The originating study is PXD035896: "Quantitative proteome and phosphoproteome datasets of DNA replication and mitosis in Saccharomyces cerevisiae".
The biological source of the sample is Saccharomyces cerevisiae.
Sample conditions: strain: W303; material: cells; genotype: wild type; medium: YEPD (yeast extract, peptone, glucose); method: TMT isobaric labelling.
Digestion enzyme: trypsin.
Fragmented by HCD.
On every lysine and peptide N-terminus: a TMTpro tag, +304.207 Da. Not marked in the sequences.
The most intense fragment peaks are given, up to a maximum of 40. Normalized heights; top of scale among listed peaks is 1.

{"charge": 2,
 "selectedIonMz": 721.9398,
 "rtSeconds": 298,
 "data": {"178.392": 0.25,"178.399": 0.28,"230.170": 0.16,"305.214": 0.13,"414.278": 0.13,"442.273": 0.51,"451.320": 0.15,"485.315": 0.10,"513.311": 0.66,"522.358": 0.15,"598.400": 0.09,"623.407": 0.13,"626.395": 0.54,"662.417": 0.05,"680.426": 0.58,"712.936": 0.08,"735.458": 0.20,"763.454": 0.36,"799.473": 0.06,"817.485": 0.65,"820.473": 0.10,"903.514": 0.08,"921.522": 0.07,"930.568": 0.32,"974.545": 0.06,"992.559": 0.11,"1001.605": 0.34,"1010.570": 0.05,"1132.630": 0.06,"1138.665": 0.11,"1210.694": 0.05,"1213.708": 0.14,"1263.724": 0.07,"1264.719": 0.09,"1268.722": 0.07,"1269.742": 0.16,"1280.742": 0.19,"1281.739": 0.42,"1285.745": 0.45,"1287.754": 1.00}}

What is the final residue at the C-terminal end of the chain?
K, lysine.

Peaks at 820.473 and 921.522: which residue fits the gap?
Subtraction gives 101.049, which matches the residue mass of threonine (T) (101.048).

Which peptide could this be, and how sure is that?
HALHGTAK
Conf.: 0.99

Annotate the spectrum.
451.320	y1+
522.358	y2+
623.407	y3+
680.426	y4+
817.485	y5+
930.568	y6+
1001.605	y7+
442.273	b1+
513.311	b2+
626.395	b3+
763.454	b4+
820.473	b5+
921.522	b6+
992.559	b7+
662.417	y4-H2O+
799.473	y5-H2O+
903.514	b6-H2O+
974.545	b7-H2O+
414.278	a1+
485.315	a2+
598.400	a3+
735.458	a4+
712.936	prec-H2O++
305.214	cleaved tag

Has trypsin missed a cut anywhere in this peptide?
Missed cleavages: none.